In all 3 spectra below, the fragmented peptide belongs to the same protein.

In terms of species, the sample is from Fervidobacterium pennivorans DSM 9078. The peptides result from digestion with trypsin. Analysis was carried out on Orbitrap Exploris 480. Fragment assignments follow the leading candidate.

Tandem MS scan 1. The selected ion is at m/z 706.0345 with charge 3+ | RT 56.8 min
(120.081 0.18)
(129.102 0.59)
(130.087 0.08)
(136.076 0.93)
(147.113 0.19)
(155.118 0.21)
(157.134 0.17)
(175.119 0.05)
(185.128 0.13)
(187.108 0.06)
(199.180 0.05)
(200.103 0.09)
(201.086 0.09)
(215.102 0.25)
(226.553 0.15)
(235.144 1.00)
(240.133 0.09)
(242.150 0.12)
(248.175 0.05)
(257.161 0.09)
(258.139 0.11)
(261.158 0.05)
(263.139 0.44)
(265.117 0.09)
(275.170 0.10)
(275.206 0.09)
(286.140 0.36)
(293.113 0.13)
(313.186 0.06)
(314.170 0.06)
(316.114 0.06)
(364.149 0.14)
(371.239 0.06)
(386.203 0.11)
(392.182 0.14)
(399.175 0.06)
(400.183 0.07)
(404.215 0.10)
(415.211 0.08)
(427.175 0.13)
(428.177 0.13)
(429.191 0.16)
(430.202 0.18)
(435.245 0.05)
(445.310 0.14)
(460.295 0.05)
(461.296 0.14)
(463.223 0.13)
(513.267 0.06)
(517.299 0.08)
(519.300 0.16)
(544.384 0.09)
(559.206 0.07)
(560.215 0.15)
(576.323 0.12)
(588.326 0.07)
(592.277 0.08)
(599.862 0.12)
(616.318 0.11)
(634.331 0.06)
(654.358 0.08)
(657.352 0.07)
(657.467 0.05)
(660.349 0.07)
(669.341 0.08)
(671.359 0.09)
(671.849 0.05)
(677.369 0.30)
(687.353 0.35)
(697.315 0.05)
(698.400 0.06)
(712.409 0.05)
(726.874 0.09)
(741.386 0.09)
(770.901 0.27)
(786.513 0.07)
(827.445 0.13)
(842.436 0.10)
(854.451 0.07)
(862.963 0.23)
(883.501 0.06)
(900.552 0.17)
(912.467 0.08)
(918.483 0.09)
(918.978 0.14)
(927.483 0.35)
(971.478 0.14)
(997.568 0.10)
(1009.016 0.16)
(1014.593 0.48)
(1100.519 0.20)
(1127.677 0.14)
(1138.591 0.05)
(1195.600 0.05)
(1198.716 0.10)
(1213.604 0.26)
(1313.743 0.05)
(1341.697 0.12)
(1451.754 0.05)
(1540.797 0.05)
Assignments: 147.113 (y1+ +K) | 275.170 (y2+ +Q) | 404.215 (y3+ +E) | 517.299 (y4+ +I) | 654.358 (y5+ +H) | 741.386 (y6+ +S) | 842.436 (y7+ +T) | 971.478 (y8+ +E) | 1100.519 (y9+ +E) | 1213.604 (y10+ +L) | 1341.697 (y11+ +K) | 671.359 (y11++) | 1540.797 (y13+ +AQ) | 770.901 (y13++) | 827.445 (y14++ +I) | 862.963 (y15++ +A) | 927.483 (y16++ +E) | 1009.016 (y17++ +Y) | 263.139 (b2+ +VY) | 392.182 (b3+ +E) | 463.223 (b4+ +A) | 129.102 (y1-H2O+) | 130.087 (y1-NH3+) | 257.161 (y2-H2O+) | 386.203 (y3-H2O+) | 1195.600 (y10-H2O+) | 1451.754 (y12-H2O+) | 726.874 (y12-NH3++) | 854.451 (y15-NH3++) | 918.483 (y16-H2O++) | 918.978 (y16-NH3++) | 912.467 (b16-H2O++) | 235.144 (a2+) | 157.134 (internal AI-CO) | 185.128 (internal AI) | 200.103 (internal AQ) | 201.086 (internal EA) | 265.117 (internal YE-CO) | 293.113 (internal YE) | 313.186 (internal IAQ) | 314.170 (internal EAI) | 364.149 (internal YEA) | 136.076 (Imm-Y)
Rank 1: VYEAIAQKLEETSHIEQK, probability 0.99

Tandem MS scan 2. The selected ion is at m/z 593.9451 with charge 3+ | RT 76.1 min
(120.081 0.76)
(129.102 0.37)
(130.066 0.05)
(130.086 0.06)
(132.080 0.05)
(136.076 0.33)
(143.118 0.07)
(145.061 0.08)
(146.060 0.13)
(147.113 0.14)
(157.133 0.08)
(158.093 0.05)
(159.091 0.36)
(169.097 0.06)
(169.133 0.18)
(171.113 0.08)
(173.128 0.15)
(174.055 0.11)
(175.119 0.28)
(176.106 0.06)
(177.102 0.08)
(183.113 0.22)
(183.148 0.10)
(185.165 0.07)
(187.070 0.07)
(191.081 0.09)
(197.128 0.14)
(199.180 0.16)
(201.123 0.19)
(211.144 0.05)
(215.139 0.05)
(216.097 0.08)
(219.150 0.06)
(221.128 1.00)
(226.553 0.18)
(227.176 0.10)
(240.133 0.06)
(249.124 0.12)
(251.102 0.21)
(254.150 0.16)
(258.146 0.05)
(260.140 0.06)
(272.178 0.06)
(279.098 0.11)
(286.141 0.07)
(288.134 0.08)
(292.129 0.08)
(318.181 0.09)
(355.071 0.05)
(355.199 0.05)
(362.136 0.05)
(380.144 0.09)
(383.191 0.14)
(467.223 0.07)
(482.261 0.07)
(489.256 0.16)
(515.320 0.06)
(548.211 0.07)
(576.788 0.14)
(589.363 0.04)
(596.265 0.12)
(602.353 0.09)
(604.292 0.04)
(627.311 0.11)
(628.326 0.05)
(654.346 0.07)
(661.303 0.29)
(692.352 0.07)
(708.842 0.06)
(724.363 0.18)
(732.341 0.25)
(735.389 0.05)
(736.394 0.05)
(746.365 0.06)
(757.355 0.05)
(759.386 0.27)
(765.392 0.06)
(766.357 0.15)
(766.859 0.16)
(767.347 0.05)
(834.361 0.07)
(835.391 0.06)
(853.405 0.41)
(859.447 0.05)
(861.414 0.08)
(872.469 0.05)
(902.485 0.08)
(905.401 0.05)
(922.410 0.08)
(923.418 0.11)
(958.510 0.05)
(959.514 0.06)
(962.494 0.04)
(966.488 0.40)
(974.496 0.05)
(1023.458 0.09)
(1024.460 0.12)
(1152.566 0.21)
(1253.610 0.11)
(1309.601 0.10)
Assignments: 175.119 (y1+ +R) | 467.223 (y3+ +YE) | 596.265 (y4+ +E) | 724.363 (y5+ +K) | 853.405 (y6+ +E) | 966.488 (y7+ +I) | 1152.566 (y8+ +W) | 576.788 (y8++) | 1253.610 (y9+ +T) | 627.311 (y9++) | 708.842 (y10++ +Y) | 766.357 (y11++ +D) | 249.124 (b2+ +TF) | 158.093 (y1-NH3+) | 835.391 (y6-H2O+) | 757.355 (y11-H2O++) | 221.128 (a2+) | 362.136 (internal DYT-H2O) | 380.144 (internal DYT) | 120.081 (Imm-F) | 136.076 (Imm-Y) | 159.091 (Imm-W) | 766.859 (y11++ isotope)
Rank 1: TFDYTWIEKEYER, probability 0.99

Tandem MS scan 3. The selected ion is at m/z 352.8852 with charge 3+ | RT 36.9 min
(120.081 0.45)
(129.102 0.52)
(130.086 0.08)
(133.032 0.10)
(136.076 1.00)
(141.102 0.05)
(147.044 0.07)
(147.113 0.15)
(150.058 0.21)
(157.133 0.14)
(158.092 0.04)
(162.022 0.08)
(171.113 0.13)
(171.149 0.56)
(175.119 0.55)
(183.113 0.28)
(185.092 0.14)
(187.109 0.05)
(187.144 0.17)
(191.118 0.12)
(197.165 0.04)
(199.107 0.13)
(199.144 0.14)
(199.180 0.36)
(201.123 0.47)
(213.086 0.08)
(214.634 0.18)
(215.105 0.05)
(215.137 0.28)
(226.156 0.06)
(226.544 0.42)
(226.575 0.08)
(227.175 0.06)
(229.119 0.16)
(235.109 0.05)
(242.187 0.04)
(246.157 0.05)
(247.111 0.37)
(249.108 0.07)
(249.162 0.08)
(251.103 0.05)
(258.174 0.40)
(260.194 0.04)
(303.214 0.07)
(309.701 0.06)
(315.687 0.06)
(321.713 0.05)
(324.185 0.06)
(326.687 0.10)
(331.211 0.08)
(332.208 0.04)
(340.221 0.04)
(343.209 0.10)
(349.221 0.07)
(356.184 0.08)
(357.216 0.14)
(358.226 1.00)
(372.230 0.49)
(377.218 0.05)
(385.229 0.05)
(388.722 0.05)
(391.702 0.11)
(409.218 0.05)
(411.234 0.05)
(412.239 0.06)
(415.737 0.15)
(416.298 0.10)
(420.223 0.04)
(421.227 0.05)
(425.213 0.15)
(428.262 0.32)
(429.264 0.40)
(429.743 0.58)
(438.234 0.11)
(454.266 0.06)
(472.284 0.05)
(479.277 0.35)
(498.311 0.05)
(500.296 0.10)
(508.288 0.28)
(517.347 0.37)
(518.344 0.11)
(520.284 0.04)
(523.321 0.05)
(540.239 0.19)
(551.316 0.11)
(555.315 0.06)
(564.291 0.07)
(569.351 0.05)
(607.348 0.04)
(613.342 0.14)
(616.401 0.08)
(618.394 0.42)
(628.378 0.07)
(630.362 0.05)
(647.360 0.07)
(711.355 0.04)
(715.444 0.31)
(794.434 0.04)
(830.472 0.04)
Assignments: 175.119 (y1+ +R) | 303.214 (y2+ +K) | 416.298 (y3+ +L) | 517.347 (y4+ +T) | 618.394 (y5+ +T) | 309.701 (y5++) | 715.444 (y6+ +P) | 358.226 (y6++) | 830.472 (y7+ +D) | 415.737 (y7++) | 472.284 (y8++ +L) | 227.175 (b2+ +LL) | 158.092 (y1-NH3+) | 349.221 (y6-H2O++) | 199.180 (a2+)
Rank 1: LLDPTTLKR, probability 0.99

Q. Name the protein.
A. Uncharacterized protein (Ferpe_1333, H9UD17).

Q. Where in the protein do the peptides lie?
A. VYEAIAQKLEETSHIEQK (47-64), TFDYTWIEKEYER (130-142), LLDPTTLKR (274-282).

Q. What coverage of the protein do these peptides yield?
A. The coverage comes to 40 of 443 residues, or 9%.